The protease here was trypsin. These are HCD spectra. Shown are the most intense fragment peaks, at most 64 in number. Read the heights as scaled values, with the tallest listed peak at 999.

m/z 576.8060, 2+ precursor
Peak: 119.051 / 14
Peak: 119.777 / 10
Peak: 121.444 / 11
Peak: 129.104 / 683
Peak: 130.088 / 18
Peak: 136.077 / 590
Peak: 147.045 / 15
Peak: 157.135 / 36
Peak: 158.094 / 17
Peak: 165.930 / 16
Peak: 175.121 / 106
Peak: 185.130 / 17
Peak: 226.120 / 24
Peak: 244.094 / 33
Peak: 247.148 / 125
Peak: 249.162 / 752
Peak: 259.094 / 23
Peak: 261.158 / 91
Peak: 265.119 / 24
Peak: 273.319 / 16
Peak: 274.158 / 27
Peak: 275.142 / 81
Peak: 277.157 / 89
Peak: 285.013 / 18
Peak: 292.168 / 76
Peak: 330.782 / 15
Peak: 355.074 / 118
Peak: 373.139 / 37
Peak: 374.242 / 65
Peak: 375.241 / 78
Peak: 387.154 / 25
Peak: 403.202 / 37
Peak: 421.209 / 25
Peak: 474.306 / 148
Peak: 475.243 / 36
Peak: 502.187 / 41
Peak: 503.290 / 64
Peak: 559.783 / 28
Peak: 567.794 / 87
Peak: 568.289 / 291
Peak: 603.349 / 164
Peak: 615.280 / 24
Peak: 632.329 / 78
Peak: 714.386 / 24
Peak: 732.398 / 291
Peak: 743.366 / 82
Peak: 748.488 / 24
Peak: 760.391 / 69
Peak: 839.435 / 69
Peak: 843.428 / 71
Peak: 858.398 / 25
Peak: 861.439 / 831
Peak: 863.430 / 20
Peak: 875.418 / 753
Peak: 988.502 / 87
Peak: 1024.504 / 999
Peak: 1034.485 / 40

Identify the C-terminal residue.
Lysine, K.

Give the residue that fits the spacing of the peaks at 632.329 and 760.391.
For a gap of 128.062, the match is glutamine (Q), with residue mass 128.059.

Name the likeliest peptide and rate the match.
* KYTQEQ[Deamidated]ARK | 0.90
* KYEEEVSLR | 0.05
The evidence is split between these peptides.

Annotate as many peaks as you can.
y1-NH3 at 130.088, immonium Y at 136.077, int. YT at 265.119, b2-H2O at 274.158, b2-NH3 at 275.142, b2 at 292.168, y4 at 503.290, parent-H2O^2+ at 567.794, parent-NH3^2+ at 568.289, y5 at 632.329, y6-NH3 at 743.366, y6 at 760.391, y7-H2O at 843.428, y7 at 861.439, y8 at 1024.504

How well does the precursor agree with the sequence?
The computed m/z is 576.8040; the error is therefore +3.4 ppm.

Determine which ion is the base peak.
Identity of m/z 1024.504: y8 - the last 8 residues (YTQEQARK), charge 1+.